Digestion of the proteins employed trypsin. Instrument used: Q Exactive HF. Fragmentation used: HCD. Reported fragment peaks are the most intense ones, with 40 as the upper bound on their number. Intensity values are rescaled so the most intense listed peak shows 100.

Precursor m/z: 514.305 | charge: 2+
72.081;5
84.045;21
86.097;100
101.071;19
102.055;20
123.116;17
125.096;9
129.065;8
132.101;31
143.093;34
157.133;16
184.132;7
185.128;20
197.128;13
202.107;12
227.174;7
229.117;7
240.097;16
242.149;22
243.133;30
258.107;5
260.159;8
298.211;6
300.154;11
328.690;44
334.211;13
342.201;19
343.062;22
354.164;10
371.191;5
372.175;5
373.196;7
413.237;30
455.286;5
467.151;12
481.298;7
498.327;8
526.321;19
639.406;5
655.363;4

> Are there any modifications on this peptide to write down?
None to report.

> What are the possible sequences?
LALDLLEQI (confidence 99%)

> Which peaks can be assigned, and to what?
| m/z | ion |
|---|---|
| 132.101 | y1 |
| 260.159 | y2 |
| 185.128 | b2 |
| 298.211 | b3 |
| 413.237 | b4 |
| 526.321 | b5 |
| 639.406 | b6 |
| 242.149 | y2-H2O |
| 243.133 | y2-NH3 |
| 371.191 | y3-H2O |
| 372.175 | y3-NH3 |
| 157.133 | a2 |
| 498.327 | a5 |
| 227.174 | internal LL |
| 229.117 | internal LD |
| 240.097 | internal EQ-H2O |
| 258.107 | internal EQ |
| 300.154 | internal ALD |
| 342.201 | internal LDL |
| 455.286 | internal LDLL |
| 84.045 | imm. E-H2O |
| 86.097 | imm. L/I |
| 101.071 | imm. Q |
| 102.055 | imm. E |

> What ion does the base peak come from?
You are looking at imm. L/I at m/z 86.097, which corresponds to the immonium ion of leucine or isoleucine.

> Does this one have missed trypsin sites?
Zero missed sites.

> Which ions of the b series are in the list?
b2, b3, b4, b5 and b6.

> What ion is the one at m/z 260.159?
Peak at m/z 260.159, assigned y2: the last 2 residues (QI), charge 1+.